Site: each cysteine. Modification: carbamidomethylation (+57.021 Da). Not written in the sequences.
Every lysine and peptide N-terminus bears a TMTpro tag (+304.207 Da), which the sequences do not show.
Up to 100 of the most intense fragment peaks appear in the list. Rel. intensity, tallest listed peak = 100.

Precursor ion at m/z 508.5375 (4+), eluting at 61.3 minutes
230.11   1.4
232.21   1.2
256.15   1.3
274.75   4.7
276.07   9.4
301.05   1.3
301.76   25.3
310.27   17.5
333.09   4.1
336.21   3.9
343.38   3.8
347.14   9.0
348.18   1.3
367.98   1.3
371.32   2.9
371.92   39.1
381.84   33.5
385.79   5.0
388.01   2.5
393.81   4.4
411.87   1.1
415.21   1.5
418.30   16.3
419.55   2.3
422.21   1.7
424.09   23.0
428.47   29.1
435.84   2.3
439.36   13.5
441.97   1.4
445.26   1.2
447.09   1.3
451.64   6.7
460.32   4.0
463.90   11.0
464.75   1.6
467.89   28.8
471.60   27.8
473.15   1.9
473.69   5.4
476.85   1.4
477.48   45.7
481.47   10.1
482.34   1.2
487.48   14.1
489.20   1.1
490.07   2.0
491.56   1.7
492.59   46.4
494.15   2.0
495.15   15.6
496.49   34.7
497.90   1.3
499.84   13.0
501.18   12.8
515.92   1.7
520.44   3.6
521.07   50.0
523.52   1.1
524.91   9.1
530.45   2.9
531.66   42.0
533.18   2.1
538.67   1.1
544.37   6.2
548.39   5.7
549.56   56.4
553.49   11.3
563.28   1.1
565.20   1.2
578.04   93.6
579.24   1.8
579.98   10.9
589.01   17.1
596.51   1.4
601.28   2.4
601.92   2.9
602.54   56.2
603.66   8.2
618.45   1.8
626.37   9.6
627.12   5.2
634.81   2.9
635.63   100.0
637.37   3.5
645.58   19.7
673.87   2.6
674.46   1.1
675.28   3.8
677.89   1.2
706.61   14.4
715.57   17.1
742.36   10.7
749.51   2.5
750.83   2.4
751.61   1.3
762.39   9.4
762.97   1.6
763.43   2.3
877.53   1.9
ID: IIACDGGGGALGHPK 0.99
Modified residues: only the fixed ones
Molecular formula: C76[13C]14H149N21[15N]4O25S
Precursor error: -0.9 ppm
Matched intensity: 69%
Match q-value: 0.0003
Species: Mus musculus
Residues whose order the peaks leave open: G12-H13, P14-K15
Ion assignments: y4++ at 371.92; b1 at 418.30; y11+++ at 424.09; y5++ at 428.47; y6++ at 463.90; y12+++ at 477.48; b7-H2O++ at 487.48; y7++ at 492.59; b7++ at 496.49; y13+++ at 501.18; y8++ at 521.07; b8++ at 524.91; y2-H2O at 530.45; b2 at 531.66; y2 at 548.39; y9++ at 549.56; b9++ at 553.49; y10++ at 578.04; b10-H2O++ at 579.98; b10++ at 589.01; b3 at 602.54; b3 isotope at 603.66; y11++ at 635.63; b11++ at 645.58; y12-H2O++ at 706.61; y12++ at 715.57; b4 at 762.39

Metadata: The sample originates from Mus musculus. Sample conditions: material: retina; mixed conditions: nine mouse strains at 4, 12 and 18 months, both sexes, plus pooled carrier channel. Protease: trypsin. The peptide ions were fragmented by CID; the mass spectrometer was Orbitrap Eclipse. The fragment scans are low resolution (about ±0.5 m/z).